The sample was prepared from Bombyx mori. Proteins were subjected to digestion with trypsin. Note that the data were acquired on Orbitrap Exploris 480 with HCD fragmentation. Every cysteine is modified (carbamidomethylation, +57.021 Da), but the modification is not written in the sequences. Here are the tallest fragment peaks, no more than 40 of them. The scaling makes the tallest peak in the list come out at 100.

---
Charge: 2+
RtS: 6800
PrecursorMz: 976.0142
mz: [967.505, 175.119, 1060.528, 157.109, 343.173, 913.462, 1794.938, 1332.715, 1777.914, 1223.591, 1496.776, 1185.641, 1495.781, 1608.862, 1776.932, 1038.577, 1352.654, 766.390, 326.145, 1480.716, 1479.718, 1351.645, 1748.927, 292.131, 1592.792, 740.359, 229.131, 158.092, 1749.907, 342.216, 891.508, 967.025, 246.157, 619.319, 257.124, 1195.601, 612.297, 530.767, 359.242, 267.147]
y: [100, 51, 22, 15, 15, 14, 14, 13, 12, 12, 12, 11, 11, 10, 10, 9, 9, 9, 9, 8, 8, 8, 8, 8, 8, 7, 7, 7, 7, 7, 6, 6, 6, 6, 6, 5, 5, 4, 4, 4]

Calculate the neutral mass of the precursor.
In daltons, 1950.014, from (m/z − 1.00728) × 2.

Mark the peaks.
y1-H2O 157.109; y1-NH3 158.092; y1 175.119; y2-NH3 229.131; y2 246.157; internal-QQ 257.124; internal-YQ 292.131; b3-NH3 326.145; y3-NH3 342.216; b3 343.173; y3 359.242; b8++ 530.767; b9++ 612.297; b5 619.319; b11++ 740.359; b6 766.390; y7 891.508; b7 913.462; precursor-NH3++ 967.505; y8 1038.577; b8 1060.528; y9 1185.641; a9 1195.601; b9 1223.591; y10 1332.715; b10 1351.645; b10 M+1 1352.654; b11 1479.718; b11 M+1 1480.716; y11 1495.781; y11 M+1 1496.776; b12 1592.792; y12 1608.862; y14-NH3 1777.914; y14 1794.938

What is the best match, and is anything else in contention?
RGEIYFFFYQQLLAR
Confidence in the match: near certain, 99%
Lower-ranked matches: none in contention

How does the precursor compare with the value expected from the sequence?
The m/z calculates to 976.0149, so the error is -0.7 ppm.